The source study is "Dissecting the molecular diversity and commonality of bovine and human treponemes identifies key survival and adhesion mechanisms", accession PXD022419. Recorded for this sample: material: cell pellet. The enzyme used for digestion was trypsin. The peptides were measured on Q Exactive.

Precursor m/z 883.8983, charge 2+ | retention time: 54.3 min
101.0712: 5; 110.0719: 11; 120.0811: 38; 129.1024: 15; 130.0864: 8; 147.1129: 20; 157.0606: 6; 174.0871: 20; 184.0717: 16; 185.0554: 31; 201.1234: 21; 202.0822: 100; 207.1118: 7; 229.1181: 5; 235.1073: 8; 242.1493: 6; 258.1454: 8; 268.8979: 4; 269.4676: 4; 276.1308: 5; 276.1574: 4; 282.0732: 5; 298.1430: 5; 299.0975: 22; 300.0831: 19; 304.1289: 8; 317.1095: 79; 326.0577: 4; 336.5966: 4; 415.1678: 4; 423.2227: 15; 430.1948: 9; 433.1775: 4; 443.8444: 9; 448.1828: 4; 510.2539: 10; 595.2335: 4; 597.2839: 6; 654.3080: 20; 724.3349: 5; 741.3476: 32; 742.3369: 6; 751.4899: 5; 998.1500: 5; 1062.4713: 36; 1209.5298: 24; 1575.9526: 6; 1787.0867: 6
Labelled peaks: y1 +K = 147.11, y2 +E = 276.16, y3 +F = 423.22, y4 +S = 510.25, y5 +S = 597.28, y6 +G = 654.31, y7 +S = 741.35, y10 +SSF = 1062.47, y11 +F = 1209.53, b2 +NS = 202.08, b3 +D = 317.11, b4 +I = 430.19, y1-H2O = 129.10, y1-NH3 = 130.09, y2-H2O = 258.15, b2-H2O = 184.07, b2-NH3 = 185.06, b3-H2O = 299.10, b3-NH3 = 300.08, a2 = 174.09, internal DI-CO = 201.12, internal FS-CO = 207.11, internal DI = 229.12, internal FS = 235.11, internal IQ = 242.15, imm Q = 101.07, imm F = 120.08
Likeliest peptide: NSDIQFSSFSGSSFEK
Estimated confidence: secure, 99%
Precursor error: +1.4 ppm; Cleavages seen: 12 of 15; Source protein: Pentapeptide repeat family protein (FUT82_07005, A0A0B7H1J5); Residues: 80-95